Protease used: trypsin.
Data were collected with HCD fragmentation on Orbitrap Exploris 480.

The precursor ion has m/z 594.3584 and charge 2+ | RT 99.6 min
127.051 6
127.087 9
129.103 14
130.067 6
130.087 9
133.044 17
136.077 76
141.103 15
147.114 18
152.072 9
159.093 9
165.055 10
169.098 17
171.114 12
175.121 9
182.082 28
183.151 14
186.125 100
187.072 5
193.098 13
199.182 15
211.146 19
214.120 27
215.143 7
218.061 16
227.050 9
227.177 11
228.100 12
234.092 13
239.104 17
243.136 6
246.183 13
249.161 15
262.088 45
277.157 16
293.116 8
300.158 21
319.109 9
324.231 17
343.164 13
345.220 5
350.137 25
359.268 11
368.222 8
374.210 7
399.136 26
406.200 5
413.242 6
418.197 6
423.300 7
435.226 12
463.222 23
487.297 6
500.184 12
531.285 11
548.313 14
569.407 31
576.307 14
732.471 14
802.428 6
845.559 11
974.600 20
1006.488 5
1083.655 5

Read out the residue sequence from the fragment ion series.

Precursor: m/z 594.3584; charge: 2+; neutral mass: 1186.702 Da.

y series, read from the C-terminus, starting from water plus a proton (19.018):
y1 147.114: +128.096 = K
y2 246.183: +99.069 = V
y3 359.268: +113.085 = L/I
y5 569.407: +210.139 = a gap that could be L/I + P
y6 732.471: +163.064 = Y
y7 845.559: +113.088 = L/I
y8 974.600: +129.041 = E
Step from the last y ion to MH+: 213.11 = a gap that could be G + R, or N + V

The b ions, taken from the N-terminus, build up from a proton (1.007):
b2 214.120: +213.113 = a gap that could be G + R, or N + V
b3 343.164: +129.044 = E

Sequence with mass gaps: <213.113>ELY<210.139>LVK. Each L may be isoleucine.

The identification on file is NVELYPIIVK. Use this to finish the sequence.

NV weighs 213.111, for the gap of 213.113.
PI weighs 210.137, for the gap of 210.139.
Peptide mass: 1186.696 Da (calculated).

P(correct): 99%
Assigned peaks:
a2 186.125
immonium Y 136.077
y5 569.407
b2 214.120
y8 974.600
y1 147.114
internal-PII 324.231
y1-H2O 129.103
y6 732.471
y2 246.183
b3 343.164
y3 359.268
y7 845.559
y1-NH3 130.087
internal-PIIV 423.300
internal-LYP 374.210
internal-LYPI 487.297
internal-ELY 406.200